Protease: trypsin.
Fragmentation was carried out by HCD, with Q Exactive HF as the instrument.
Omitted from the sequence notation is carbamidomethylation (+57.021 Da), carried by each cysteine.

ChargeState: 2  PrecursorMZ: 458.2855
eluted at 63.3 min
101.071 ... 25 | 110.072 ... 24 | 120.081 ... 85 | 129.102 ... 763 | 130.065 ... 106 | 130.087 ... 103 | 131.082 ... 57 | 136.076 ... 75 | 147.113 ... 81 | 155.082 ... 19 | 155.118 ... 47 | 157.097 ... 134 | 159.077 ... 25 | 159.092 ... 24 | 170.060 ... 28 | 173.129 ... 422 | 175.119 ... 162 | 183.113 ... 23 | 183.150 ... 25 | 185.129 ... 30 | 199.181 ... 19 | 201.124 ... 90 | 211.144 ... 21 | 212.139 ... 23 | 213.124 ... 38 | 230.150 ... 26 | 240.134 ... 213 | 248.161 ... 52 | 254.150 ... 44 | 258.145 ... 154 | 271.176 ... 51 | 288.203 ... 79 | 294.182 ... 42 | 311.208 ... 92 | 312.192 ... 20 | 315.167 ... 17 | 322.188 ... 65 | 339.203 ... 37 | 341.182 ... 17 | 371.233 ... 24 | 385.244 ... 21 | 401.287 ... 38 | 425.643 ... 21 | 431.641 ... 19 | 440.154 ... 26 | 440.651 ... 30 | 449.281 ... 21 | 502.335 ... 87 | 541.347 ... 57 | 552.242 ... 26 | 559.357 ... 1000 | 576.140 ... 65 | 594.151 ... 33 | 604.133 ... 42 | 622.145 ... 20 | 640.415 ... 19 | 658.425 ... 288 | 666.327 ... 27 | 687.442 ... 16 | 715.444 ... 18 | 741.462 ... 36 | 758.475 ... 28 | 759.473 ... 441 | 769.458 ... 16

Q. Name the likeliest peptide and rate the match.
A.
* GVTVGTIIR | 0.99

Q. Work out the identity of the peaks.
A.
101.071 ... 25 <?> | 110.072 ... 24 <?> | 120.081 ... 85 <?> | 129.102 ... 763 <a2> | 130.065 ... 106 <?> | 130.087 ... 103 <?> | 131.082 ... 57 <int. GT-CO> | 136.076 ... 75 <?> | 147.113 ... 81 <?> | 155.082 ... 19 <?> | 155.118 ... 47 <?> | 157.097 ... 134 <b2> | 159.077 ... 25 <int. GT> | 159.092 ... 24 <?> | 170.060 ... 28 <?> | 173.129 ... 422 <int. VT-CO> | 175.119 ... 162 <y1> | 183.113 ... 23 <int. VT-H2O> | 183.150 ... 25 <?> | 185.129 ... 30 <?> | 199.181 ... 19 <?> | 201.124 ... 90 <int. VT> | 211.144 ... 21 <?> | 212.139 ... 23 <?> | 213.124 ... 38 <?> | 230.150 ... 26 <a3> | 240.134 ... 213 <b3-H2O> | 248.161 ... 52 <?> | 254.150 ... 44 <?> | 258.145 ... 154 <b3> | 271.176 ... 51 <y2-NH3> | 288.203 ... 79 <y2> | 294.182 ... 42 <?> | 311.208 ... 92 <?> | 312.192 ... 20 <?> | 315.167 ... 17 <?> | 322.188 ... 65 <?> | 339.203 ... 37 <b4-H2O> | 341.182 ... 17 <?> | 371.233 ... 24 <y7-H2O++> | 385.244 ... 21 <int. GTII> | 401.287 ... 38 <y3> | 425.643 ... 21 <?> | 431.641 ... 19 <?> | 440.154 ... 26 <?> | 440.651 ... 30 <?> | 449.281 ... 21 <precursor-H2O++> | 502.335 ... 87 <y4> | 541.347 ... 57 <y5-H2O> | 552.242 ... 26 <?> | 559.357 ... 1000 <y5> | 576.140 ... 65 <?> | 594.151 ... 33 <?> | 604.133 ... 42 <?> | 622.145 ... 20 <?> | 640.415 ... 19 <y6-H2O> | 658.425 ... 288 <y6> | 666.327 ... 27 <?> | 687.442 ... 16 <?> | 715.444 ... 18 <?> | 741.462 ... 36 <?> | 758.475 ... 28 <?> | 759.473 ... 441 <y7> | 769.458 ... 16 <?>

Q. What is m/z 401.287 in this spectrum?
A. Assignment for m/z 401.287: y3, i.e. the last 3 residues (IIR), charge 1+.